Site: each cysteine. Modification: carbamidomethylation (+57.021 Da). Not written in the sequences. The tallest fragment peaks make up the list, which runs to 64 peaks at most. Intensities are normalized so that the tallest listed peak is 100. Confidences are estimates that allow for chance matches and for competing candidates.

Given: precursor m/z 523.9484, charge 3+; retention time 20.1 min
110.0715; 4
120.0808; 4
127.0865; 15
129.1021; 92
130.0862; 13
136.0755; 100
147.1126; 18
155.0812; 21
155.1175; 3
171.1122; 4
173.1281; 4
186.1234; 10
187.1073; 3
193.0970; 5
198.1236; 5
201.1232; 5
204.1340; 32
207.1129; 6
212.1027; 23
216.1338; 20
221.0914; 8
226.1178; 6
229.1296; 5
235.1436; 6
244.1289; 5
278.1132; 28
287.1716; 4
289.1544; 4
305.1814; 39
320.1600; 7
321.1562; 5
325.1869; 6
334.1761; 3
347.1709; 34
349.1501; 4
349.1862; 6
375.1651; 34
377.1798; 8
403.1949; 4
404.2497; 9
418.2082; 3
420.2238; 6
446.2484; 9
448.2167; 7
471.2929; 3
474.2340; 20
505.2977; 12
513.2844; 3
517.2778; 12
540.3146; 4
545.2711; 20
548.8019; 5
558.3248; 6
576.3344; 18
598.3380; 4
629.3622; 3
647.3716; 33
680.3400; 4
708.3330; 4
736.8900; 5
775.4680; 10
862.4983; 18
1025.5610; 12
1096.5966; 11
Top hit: PGGYVAYSKAATVTGK (prob. 99%)
Calculated mass: 1568.8199 Da
Precursor error: +2.2 ppm
Intensity explained: 89%
Source protein: Transferrin receptor protein 1 (TFRC, P02786)
Species: Homo sapiens
Measured neutral mass: 1568.823 Da
Order not shown by the fragments: none
Annotation: 127.0865 -> a2, 129.1021 -> y1-18, 130.0862 -> y1-17, 136.0755 -> imm(Y), 147.1126 -> y1, 155.0812 -> b2, 171.1122 -> int VA, 173.1281 -> int TV-28, 186.1234 -> y2-18, 187.1073 -> y2-17, 193.0970 -> int GY-28, 198.1236 -> int SK-18, 201.1232 -> int TV, 204.1340 -> y2, 212.1027 -> b3, 216.1338 -> int SK, 221.0914 -> int GY, 226.1178 -> int AAT-18, 244.1289 -> int AAT, 278.1132 -> int GGY, 287.1716 -> y3-18, 305.1814 -> y3, 320.1600 -> int GYV, 334.1761 -> int YVA, 347.1709 -> a4, 375.1651 -> b4, 377.1798 -> int GGYV, 404.2497 -> y4, 474.2340 -> b5, 505.2977 -> y5, 513.2844 -> y10(2+), 517.2778 -> a6, 545.2711 -> b6, 548.8019 -> y11(2+), 558.3248 -> y6-18, 576.3344 -> y6, 598.3380 -> y12(2+), 629.3622 -> y7-18, 647.3716 -> y7, 680.3400 -> a7, 708.3330 -> b7, 736.8900 -> y15(2+), 775.4680 -> y8, 862.4983 -> y9, 1025.5610 -> y10, 1096.5966 -> y11

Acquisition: The sample was prepared from Homo sapiens. Sample conditions: strain: EBV-transformed B-lymphoblastoid cell line; material: cells; medium: RPMI with 10% fetal calf serum; extract: HLA-DQ bound peptides, anti-DQ affinity purification and acid elution; method: nano-LC C18, Q Exactive data-dependent acquisition, positive mode. Method used for fragmentation: HCD.